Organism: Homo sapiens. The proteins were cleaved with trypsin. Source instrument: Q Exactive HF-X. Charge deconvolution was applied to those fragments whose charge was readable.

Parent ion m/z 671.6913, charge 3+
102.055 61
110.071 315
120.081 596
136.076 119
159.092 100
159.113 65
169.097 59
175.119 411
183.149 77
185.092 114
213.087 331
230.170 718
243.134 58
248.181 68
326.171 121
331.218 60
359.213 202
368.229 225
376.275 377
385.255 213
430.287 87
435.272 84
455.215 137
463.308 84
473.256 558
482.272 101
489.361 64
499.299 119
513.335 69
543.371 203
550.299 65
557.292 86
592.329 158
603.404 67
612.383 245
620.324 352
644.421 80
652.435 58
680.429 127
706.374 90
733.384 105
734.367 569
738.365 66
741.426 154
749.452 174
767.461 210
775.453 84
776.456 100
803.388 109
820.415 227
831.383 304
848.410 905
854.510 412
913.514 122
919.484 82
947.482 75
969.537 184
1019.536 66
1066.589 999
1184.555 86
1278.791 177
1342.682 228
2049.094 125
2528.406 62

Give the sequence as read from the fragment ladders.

With a charge of 3+, the precursor at m/z 671.6913 amounts to 2012.052 Da as a neutral molecule.

The y series goes from the C-terminus, and its starting value is water plus a proton (19.018):
y1 175.119: +156.101 = R
y3 385.255: +210.136 = possibly L/I + P (order not shown)
y4 499.299: +114.044 = N
y5 612.383: +113.084 = L/I
y6 741.426: +129.043 = E
y7 854.510: +113.084 = L/I
y8 969.537: +115.027 = D
y9 1066.589: +97.052 = P
Interval from the last y ion to the full peptide (MH+): 946.47 = a gap (residues unknown)

Start at 1.007 (a proton) and follow the b series from the N-terminus:
b1 359.213: +358.206 = E with the terminal +229.16
b2 473.256: +114.043 = N
b3 620.324: +147.068 = F
b4 734.367: +114.043 = N
b5 848.410: +114.043 = N
b6 947.482: +99.072 = V

That gives (+229.16)-ENFNNVPDLELN[210.136 Da]R; these steps do not settle the rest. Each L may be isoleucine.

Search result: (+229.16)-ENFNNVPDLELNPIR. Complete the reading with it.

210.136 Da is PI, whose residues add up to 210.137.
Whole peptide: calculated 2012.053 Da, measured 2012.052.

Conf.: confident, 99%
Annotation: 102.06 is imm(E), 120.08 is imm(F), 175.12 is y1, 185.09 is internal-PD-CO, 213.09 is internal-PD, 230.17 is tag ion, 243.13 is internal-LE, 326.17 is internal-PDL, 331.22 is a1, 359.21 is b1, 368.23 is y3-NH3, 385.26 is y3, 455.22 is internal-PDLE, 473.26 is b2, 482.27 is y4-NH3, 499.30 is y4, 592.33 is a3, 612.38 is y5, 620.32 is b3, 706.37 is a4, 734.37 is b4, 741.43 is y6, 820.42 is a5, 831.38 is b5-NH3, 848.41 is b5, 854.51 is y7, 919.48 is a6, 947.48 is b6, 969.54 is y8, 1066.59 is y9